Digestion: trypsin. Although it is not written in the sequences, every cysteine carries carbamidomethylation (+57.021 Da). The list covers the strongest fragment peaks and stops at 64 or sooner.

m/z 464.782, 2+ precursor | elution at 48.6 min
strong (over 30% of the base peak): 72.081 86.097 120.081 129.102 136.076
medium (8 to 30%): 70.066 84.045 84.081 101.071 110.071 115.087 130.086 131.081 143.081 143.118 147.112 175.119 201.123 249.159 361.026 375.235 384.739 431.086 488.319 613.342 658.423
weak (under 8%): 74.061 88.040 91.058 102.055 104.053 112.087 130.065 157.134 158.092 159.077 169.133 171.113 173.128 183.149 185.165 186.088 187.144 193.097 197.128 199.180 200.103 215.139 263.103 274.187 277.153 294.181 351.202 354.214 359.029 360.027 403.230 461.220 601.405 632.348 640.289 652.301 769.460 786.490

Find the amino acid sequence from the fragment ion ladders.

The precursor ion (m/z 464.782, charge 2+) has a neutral mass of 927.549 Da.

y series from the C-terminal end, starting value H2O + H+ (19.018):
y1 175.119: +156.101 = R
y2 274.187: +99.068 = V
y3 375.235: +101.048 = T
y4 488.319: +113.084 = L/I
y5 601.405: +113.086 = L/I
y6 658.423: +57.018 = G
y7 786.490: +128.067 = Q
Remaining mass between the last y ion and MH+: 142.07 = maybe A + A

Reading, N- to C-terminus: [142.07 Da]QGLLTVR (unresolved stretches are given as masses). Each L may be isoleucine.

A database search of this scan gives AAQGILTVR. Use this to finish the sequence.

The gap of 142.07 is AA, calculated 142.074.
The peptide's calculated mass is 927.550 Da.

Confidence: 99%
Fragment assignments: imm(L/I) 86.097, imm(V) 72.081, y(6) 658.423, imm(Q) 101.071, y(1) 175.119, a(2) 115.087, y(7)-18(2+) 384.739, y(4) 488.319, b(2) 143.081, y(3) 375.235, imm(Q-17) 84.045, imm(T) 74.061, y(7)-17 769.460, y(2) 274.187, y(5) 601.405, y(7) 786.490, y(1)-17 158.092, imm(R-17) 112.087